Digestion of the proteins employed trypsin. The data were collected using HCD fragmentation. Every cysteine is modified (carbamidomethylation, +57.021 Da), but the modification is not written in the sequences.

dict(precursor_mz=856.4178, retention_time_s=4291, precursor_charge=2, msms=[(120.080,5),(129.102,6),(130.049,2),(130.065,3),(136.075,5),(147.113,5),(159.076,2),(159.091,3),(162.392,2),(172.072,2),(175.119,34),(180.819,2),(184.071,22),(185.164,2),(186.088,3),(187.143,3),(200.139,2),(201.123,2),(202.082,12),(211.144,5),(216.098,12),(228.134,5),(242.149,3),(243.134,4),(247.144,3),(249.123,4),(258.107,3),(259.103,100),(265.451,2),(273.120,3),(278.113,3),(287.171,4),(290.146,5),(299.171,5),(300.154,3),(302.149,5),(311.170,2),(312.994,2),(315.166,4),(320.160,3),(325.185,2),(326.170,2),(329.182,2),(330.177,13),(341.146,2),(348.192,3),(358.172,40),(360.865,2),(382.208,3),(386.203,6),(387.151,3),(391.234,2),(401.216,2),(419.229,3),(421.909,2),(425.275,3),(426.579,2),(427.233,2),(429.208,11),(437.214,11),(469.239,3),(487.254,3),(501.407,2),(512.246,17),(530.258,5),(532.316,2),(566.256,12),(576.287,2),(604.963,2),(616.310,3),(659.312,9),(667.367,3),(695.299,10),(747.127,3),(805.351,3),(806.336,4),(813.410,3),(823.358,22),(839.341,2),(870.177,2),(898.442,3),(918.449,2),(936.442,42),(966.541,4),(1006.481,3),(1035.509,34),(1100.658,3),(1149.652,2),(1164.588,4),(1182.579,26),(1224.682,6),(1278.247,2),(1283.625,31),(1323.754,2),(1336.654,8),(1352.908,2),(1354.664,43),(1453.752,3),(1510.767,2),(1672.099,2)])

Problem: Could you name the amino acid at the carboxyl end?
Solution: Residue: arginine (R).

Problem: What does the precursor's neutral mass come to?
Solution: (m/z − 1.00728) × 2 = 1710.821 Da.

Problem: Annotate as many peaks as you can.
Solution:
120.08 Imm-F
175.12 y1
184.07 b2-H2O
202.08 b2
228.13 internal-AGV
242.15 internal-IQ
247.14 internal-FV
249.12 internal-TF
258.11 internal-QE
259.10 b3
273.12 y2-NH3
290.15 y2
299.17 internal-AGVA
302.15 internal-ATF-H2O
320.16 internal-ATF
329.18 internal-GVAT
330.18 a4
348.19 internal-TFV
358.17 b4
387.15 internal-QEE
401.22 a5
419.23 internal-VATF
429.21 b5
437.21 y3
512.25 b6-H2O
530.26 b6
566.26 y4
659.31 b7-H2O
695.30 y5
805.35 y6-H2O
806.34 y6-NH3
823.36 y6
936.44 y7
1035.51 y8
1182.58 y9
1283.63 y10
1336.65 y11-H2O
1354.66 y11
1510.77 y13

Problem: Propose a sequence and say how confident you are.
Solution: [+43.0058]-SAGVATFVIQEEFDR
Probability: 95%
Competing matches: none in contention